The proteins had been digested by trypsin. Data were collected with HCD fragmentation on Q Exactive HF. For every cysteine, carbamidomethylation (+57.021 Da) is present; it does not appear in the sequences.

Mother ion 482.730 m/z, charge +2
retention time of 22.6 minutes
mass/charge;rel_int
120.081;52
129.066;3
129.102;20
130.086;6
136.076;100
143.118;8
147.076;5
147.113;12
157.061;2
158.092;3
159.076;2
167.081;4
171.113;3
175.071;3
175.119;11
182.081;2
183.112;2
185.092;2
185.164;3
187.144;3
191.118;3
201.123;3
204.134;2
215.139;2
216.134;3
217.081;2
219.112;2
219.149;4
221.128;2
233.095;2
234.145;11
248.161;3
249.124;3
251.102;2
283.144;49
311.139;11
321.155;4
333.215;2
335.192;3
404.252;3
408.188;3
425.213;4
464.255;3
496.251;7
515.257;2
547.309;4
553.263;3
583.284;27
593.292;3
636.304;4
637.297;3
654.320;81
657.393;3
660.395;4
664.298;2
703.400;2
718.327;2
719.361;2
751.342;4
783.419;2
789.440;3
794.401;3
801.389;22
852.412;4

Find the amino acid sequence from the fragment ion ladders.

Charge 2+ and m/z 482.730 put the neutral mass of the precursor at 963.445 Da.

y ladder, starting at 19.018 for water plus a proton, read from the C-terminus:
y1 175.119: +156.101 = R
y3 425.213: +250.094 = perhaps S + Y (order unknown)
y4 496.251: +71.038 = A
y5 583.284: +87.033 = S
y6 654.320: +71.036 = A
y7 801.389: +147.069 = F
Difference between MH+ and the last y ion: 163.06 = Y

From these steps alone: YFASA<gap 250.094>R.

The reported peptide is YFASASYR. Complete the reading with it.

The gap of 250.094 is SY, calculated 250.095.
Calculated mass 963.445 Da; observed 963.445 Da.

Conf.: secure, 99%
Explained peaks:
immonium Y	136.08
y6	654.32
immonium F	120.08
a2	283.14
y5	583.28
y7	801.39
b2	311.14
y1	175.12
y4	496.25
y6-H2O	636.30
y2-NH3	321.16
y3	425.21
int. FA-CO	191.12
y3-NH3	408.19
y1-NH3	158.09
y6-NH3	637.30
int. AS	159.08
int. FA	219.11
int. SY	251.10